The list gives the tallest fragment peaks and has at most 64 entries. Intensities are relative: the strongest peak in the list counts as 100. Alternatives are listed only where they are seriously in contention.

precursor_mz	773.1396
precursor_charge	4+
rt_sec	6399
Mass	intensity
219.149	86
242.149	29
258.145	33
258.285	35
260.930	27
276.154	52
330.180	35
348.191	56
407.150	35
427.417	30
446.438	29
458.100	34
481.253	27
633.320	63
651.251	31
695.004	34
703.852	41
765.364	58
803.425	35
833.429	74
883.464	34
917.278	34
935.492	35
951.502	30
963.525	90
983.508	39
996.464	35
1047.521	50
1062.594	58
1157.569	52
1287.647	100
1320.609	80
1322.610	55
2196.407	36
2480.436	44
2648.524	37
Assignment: VFTLDSLGYEAEVGAIHPGGTTAAVGGKDEK [90%]
Elemental formula: C136H213N35O47 | Matched intensity: 43% | Bonds covered: 8 of 30 | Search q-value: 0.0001 | Species: Sparus aurata | Observed mass: 3088.529 Da | Order not shown by the fragments: V1-T3, L4-L7, E10-H17, P18-A23, A24-V25, G26-D29, E30-K31
Assignments:
a2	219.149
internal GAI	242.149
y2-H2O	258.145
y2	276.154
b3-H2O	330.180
b3	348.191
y6	633.320
y15-H2O++	703.852
y8	803.425
b8	833.429
y22++	1047.521
y24++	1157.569
y14	1287.647

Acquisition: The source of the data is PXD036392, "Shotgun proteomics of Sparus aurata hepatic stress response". Biological source: Sparus aurata. The sample: material: liver; trial: overcrowding; time: 54 days. Digestion protease: trypsin. Instrument used: Q Exactive.